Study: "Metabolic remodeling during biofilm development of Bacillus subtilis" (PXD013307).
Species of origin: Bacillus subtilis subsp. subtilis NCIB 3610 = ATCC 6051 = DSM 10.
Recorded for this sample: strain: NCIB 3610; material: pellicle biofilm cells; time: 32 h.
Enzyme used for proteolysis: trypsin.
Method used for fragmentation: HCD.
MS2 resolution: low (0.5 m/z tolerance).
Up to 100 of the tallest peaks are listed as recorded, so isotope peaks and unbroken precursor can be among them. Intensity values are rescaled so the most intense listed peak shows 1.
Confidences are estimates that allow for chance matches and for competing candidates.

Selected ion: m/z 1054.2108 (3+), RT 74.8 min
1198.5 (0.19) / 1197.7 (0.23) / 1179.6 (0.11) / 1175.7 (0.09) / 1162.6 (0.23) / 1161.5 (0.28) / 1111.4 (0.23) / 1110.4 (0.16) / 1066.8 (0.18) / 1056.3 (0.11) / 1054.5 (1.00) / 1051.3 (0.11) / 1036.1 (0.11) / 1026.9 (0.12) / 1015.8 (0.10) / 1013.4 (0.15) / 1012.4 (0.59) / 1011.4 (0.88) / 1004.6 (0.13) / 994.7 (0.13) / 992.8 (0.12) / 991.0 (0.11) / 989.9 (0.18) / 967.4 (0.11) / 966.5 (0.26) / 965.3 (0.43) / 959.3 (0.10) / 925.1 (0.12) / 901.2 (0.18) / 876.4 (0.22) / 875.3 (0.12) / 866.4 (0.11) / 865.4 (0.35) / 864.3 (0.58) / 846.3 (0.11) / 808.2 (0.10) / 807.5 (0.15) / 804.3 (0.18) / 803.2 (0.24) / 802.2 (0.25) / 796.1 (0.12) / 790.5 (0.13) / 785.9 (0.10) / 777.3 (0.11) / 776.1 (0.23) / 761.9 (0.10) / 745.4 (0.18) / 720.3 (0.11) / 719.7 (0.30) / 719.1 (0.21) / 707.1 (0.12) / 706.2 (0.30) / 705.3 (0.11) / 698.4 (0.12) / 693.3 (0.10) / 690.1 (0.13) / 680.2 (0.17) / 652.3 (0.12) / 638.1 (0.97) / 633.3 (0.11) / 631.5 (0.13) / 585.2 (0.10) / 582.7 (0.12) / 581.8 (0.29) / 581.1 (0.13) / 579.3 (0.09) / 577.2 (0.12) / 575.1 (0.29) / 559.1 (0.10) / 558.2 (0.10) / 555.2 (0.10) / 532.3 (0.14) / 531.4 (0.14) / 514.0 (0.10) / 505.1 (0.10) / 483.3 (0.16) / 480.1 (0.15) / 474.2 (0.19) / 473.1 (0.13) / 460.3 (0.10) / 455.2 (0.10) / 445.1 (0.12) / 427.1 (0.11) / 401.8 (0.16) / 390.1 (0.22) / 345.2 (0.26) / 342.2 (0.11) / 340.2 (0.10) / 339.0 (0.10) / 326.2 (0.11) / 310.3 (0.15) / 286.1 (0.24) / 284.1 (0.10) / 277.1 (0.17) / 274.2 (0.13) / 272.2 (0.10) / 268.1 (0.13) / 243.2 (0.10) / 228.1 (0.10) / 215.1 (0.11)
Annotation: 274.2 y2 +VR | 345.2 y3 +A | 474.2 y4 +E | 575.1 y5 +T | 706.2 y6 +M | 807.5 y7 +T | 864.3 y8 +G | 1011.4 y9 +F | 1110.4 y10 +V | 286.1 b3 +PST | 480.1 b5 +PP | 577.2 b6 +P | 745.4 b8 +PA | 802.2 b9 +G | 965.3 b10 +Y | 1161.5 b12 +PV | 776.1 b15^2+ +IYL | 707.1 y6 isotope | 865.4 y8 isotope | 966.5 b10 isotope | 1012.4 y9 isotope | 1162.6 b12 isotope
Likeliest peptide: PSTPPPPAGYPVIYLLDANSVFGTMTEAVR 99%
PTMs: none
Cleavages seen: 17 of 29
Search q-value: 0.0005
Taxon: Bacillus subtilis
Neutral mass: 3159.611 Da
Stretches of unproven order: P1-T3, P7-A8, P11-V12, I13-L15, L16-S20, V29-R30